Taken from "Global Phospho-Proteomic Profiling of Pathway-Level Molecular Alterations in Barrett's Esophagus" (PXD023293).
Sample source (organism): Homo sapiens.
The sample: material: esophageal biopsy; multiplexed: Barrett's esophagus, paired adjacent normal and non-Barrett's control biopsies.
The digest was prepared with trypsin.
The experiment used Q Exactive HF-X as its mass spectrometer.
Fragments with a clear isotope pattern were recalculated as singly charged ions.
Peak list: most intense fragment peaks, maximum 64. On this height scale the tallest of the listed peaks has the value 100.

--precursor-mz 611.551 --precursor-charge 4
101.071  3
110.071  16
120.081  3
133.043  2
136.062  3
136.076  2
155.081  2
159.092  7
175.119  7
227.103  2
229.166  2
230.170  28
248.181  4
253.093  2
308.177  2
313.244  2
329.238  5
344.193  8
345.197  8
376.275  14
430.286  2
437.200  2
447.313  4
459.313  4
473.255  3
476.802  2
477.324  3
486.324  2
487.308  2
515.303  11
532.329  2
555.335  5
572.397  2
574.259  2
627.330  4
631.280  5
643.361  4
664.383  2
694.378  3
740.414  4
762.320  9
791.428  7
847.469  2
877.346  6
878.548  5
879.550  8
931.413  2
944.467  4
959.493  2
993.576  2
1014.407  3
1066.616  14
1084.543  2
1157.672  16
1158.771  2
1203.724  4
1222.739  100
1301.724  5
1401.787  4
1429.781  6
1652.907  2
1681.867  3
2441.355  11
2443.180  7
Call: [TMT6plex]-IGDQWDK[TMT6plex]QHDMGHMMR
Match probability: 0.99
Lower-ranked matches: none close
Calculated mass: 2442.1761 Da; Backbone bonds with an ion: 11 of 15; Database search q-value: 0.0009; Species: Homo sapiens; Order taken from the database: I1-D3, W5-D6
Identified fragments: y1 +R = 175.119, y3 +MM = 437.200, y4 +H = 574.259, y5 +G = 631.280, y6 +M = 762.320, y7 +D = 877.346, y8 +H = 1014.407, b3 +[TMT6plex]-IGD = 515.303, b4 +Q = 643.361, b6 +WD = 944.467, b7 +K[TMT6plex] = 1301.724, b8 +Q = 1429.781, b10 +HD = 1681.867, a3 = 487.308, a8 = 1401.787, prec = 2443.180, Imm-Q = 101.071, Imm-H = 110.071, Imm-W = 159.092, whole tag = 230.170